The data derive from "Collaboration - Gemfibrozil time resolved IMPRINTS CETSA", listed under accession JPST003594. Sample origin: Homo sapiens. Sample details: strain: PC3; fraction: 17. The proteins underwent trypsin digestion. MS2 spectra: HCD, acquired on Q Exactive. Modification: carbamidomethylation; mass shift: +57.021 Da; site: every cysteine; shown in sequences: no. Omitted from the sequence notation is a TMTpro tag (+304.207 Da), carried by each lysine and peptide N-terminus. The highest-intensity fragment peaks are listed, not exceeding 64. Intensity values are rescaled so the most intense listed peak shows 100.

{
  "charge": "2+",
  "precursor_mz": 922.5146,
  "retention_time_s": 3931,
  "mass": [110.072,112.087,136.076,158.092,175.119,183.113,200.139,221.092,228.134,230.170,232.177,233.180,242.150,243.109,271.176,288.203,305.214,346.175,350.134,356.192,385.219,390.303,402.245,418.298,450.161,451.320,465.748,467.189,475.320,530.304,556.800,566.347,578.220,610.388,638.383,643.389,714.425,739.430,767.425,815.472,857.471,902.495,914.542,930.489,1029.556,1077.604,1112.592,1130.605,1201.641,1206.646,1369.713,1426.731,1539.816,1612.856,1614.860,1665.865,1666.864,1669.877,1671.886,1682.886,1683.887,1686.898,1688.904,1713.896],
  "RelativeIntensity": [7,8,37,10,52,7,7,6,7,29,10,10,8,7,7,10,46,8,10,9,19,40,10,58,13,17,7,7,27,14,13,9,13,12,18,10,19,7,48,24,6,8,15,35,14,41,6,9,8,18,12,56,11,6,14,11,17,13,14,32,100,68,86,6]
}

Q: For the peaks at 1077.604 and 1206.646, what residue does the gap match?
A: Gap 129.042: glutamate (E), residue mass 129.043.

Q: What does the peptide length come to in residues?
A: Residues: 13.

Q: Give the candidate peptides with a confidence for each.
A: LGYEYVTALQNLR (99%)

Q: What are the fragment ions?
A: 175.12 [y1], 288.20 [y2], 402.25 [y3], 530.30 [y4], 643.39 [y5], 714.43 [y6], 815.47 [y7], 914.54 [y8], 1077.60 [y9], 1206.65 [y10], 1369.71 [y11], 1426.73 [y12], 418.30 [b1], 475.32 [b2], 638.38 [b3], 767.43 [b4], 930.49 [b5], 1029.56 [b6], 1130.61 [b7], 1201.64 [b8], 158.09 [y1-NH3], 271.18 [y2-NH3], 385.22 [y3-NH3], 1112.59 [b7-H2O], 390.30 [a1], 610.39 [a3], 739.43 [a4], 902.50 [a5], 200.14 [internal-NL-CO], 221.09 [internal-GY], 228.13 [internal-NL], 242.15 [internal-LQ], 243.11 [internal-QN], 350.13 [internal-GYE], 356.19 [internal-LQN], 112.09 [imm R-NH3], 136.08 [imm Y], 305.21 [intact tag]

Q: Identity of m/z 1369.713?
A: m/z 1369.713: y11, the last 11 residues (YEYVTALQNLR), charge 1+.

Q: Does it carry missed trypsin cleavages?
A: None present.

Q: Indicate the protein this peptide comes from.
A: Serotransferrin (TF, Q29443, Bos taurus), residues 338 to 350.

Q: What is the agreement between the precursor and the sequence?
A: Since the calculated m/z is 922.5155, the error works out to -1.0 ppm.